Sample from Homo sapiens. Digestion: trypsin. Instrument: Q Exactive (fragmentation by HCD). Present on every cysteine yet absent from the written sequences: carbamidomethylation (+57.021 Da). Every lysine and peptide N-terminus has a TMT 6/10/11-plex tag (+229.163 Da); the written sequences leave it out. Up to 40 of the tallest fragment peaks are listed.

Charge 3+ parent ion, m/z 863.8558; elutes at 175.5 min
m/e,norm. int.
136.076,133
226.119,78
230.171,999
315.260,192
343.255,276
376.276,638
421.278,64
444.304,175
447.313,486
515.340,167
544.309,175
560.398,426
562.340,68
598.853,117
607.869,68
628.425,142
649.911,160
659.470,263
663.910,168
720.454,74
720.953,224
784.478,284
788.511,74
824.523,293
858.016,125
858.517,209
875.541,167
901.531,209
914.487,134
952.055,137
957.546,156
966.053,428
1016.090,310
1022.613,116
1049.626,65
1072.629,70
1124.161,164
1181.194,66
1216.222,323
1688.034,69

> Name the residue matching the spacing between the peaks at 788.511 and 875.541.
gap=87.030; residue=serine (S); residue mass=87.032

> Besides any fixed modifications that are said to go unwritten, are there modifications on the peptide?
None to report.

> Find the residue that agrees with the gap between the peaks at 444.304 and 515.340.
Gap: 71.036 | Match: alanine (A) | Residue mass: 71.037

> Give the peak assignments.
376.28 y(1)
447.31 y(2)
560.40 y(3)
659.47 y(4)
788.51 y(5)
875.54 y(6)
1022.61 y(7)
1124.16 y(18)++
343.26 b(1)
444.30 b(2)
515.34 b(3)
628.43 b(4)
421.28 b(6)++
663.91 b(10)++
720.45 b(11)++
784.48 b(12)++
858.02 b(13)++
901.53 b(14)++
966.05 b(15)++
858.52 y(6)-NH3
824.52 b(6)-NH3
1049.63 b(8)-NH3
598.85 b(9)-NH3++
957.55 b(15)-NH3++
315.26 a(1)
226.12 int PQ
230.17 whole tag

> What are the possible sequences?
LTALGRPQFLLQFSEVLAK (very strong, 99%)

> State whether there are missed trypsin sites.
Zero missed sites.